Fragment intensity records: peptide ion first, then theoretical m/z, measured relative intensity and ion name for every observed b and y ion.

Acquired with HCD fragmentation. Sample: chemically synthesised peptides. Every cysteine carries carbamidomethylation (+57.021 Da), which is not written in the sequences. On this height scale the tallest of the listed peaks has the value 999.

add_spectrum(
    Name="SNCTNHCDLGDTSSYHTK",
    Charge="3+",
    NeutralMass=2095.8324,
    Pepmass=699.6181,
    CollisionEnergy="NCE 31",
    ms2=[(147.1128, 70, "y1"), (202.0822, 509, "b2"), (248.1605, 210, "y2"), (361.6770, 90, "y6²⁺"), (362.1129, 160, "b3"), (385.2194, 280, "y3"), (412.2009, 180, "y7²⁺"), (469.7143, 90, "y8²⁺"), (495.1636, 290, "b8²⁺"), (498.2251, 90, "y9²⁺"), (548.2827, 170, "y4"), (551.7057, 50, "b9²⁺"), (554.7671, 90, "y10²⁺"), (580.2164, 20, "b10²⁺"), (635.3148, 410, "y5"), (637.7299, 140, "b11²⁺"), (688.2537, 150, "b12²⁺"), (714.2624, 110, "b6"), (722.3468, 749, "y6"), (760.8254, 170, "y13²⁺"), (817.8468, 130, "y14²⁺"), (823.3945, 599, "y7"), (868.3707, 260, "y15²⁺"), (874.2930, 20, "b7"), (925.3469, 30, "b16²⁺"), (938.4214, 400, "y8"), (948.3860, 659, "y16²⁺"), (989.3200, 500, "b8"), (995.4429, 999, "y9"), (1005.4075, 30, "y17²⁺"), (1102.4041, 110, "b9"), (1108.5270, 110, "y10"), (1159.4255, 90, "b10"), (1223.5538, 60, "y11"), (1274.4525, 100, "b11"), (1383.5845, 50, "y12")]
)

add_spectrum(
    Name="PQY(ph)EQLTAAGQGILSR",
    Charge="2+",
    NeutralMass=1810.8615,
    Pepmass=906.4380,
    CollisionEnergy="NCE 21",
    ms2=[(175.1190, 180, "y1"), (226.1186, 220, "b2"), (262.1510, 270, "y2"), (375.2350, 440, "y3"), (469.1483, 230, "b3"), (545.3406, 340, "y5"), (598.1909, 370, "b4"), (673.3992, 60, "y6"), (726.2495, 360, "b5"), (730.4206, 959, "y7"), (801.4577, 749, "y8"), (839.3335, 669, "b6"), (872.4948, 749, "y9"), (940.3812, 410, "b7"), (973.5425, 999, "y10"), (1011.4183, 390, "b8"), (1082.4554, 669, "b9"), (1086.6266, 400, "y11"), (1214.6852, 260, "y12"), (1267.5354, 220, "b11"), (1343.7278, 90, "y13"), (1437.6410, 200, "b13"), (1550.7251, 80, "b14"), (1586.7574, 210, "y14")]
)

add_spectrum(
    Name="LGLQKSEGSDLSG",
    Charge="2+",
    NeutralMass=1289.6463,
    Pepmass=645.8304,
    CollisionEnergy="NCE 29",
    ms2=[(163.0713, 529, "y2"), (171.1128, 80, "b2"), (276.1554, 70, "y3"), (284.1969, 110, "b3"), (412.2554, 130, "b4"), (508.2564, 859, "b10²⁺"), (540.3504, 110, "b5"), (564.7984, 180, "b11²⁺"), (608.3144, 190, "b12²⁺"), (756.4250, 100, "b7"), (813.4465, 80, "b8"), (879.4054, 110, "y9"), (900.4785, 80, "b9"), (1007.4640, 90, "y10"), (1015.5055, 999, "b10"), (1128.5895, 310, "b11"), (1177.5696, 100, "y12")]
)

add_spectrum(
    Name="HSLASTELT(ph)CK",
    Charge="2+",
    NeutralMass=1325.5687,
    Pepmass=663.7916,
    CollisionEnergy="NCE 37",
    ms2=[(147.1128, 240, "y1"), (225.0982, 999, "b2"), (307.1435, 360, "y2"), (338.1823, 120, "b3"), (409.2194, 160, "b4"), (726.3417, 140, "b7"), (1102.4850, 80, "y9")]
)

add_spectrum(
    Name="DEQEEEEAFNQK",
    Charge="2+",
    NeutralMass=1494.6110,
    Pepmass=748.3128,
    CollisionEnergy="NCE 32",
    ms2=[(147.1128, 180, "y1"), (245.0768, 969, "b2"), (275.1714, 280, "y2"), (373.1354, 599, "b3"), (389.2143, 999, "y3"), (502.1780, 280, "b4"), (536.2827, 749, "y4"), (607.3198, 849, "y5"), (626.2780, 20, "y10²⁺"), (631.2206, 100, "b5"), (736.3624, 599, "y6"), (760.2632, 50, "b6"), (865.4050, 699, "y7"), (889.3058, 40, "b7"), (960.3429, 60, "b8"), (994.4476, 779, "y8"), (1123.4902, 669, "y9"), (1251.5488, 90, "y10")]
)